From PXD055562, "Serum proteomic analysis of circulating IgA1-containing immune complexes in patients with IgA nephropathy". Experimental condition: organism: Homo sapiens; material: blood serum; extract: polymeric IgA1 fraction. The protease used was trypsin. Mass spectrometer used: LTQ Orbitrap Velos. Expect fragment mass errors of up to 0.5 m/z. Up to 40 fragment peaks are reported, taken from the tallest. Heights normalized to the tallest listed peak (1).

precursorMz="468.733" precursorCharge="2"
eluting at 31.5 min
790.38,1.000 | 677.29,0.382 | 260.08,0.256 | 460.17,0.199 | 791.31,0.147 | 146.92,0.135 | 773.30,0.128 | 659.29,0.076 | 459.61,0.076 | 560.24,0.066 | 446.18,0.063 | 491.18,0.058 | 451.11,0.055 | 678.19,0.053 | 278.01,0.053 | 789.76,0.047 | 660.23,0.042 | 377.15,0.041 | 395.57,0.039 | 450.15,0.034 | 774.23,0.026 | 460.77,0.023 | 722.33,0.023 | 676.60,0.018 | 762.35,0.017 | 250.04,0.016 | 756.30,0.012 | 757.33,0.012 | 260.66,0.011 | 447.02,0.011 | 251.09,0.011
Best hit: M[Oxidation]LDDWLK
ID confidence: 0.60
Runners-up: something unlisted (confidence 0.40)
Observed mass: 935.451 Da
Fragment matches: {"b6": 790.38, "b5": 677.29, "y2": 260.08, "b6 M+1": 791.31, "y1": 146.92, "b6-17": 773.30, "y3": 446.18, "b4": 491.18, "b5 M+1": 678.19, "b6-17 M+1": 774.23, "y3 M+1": 447.02}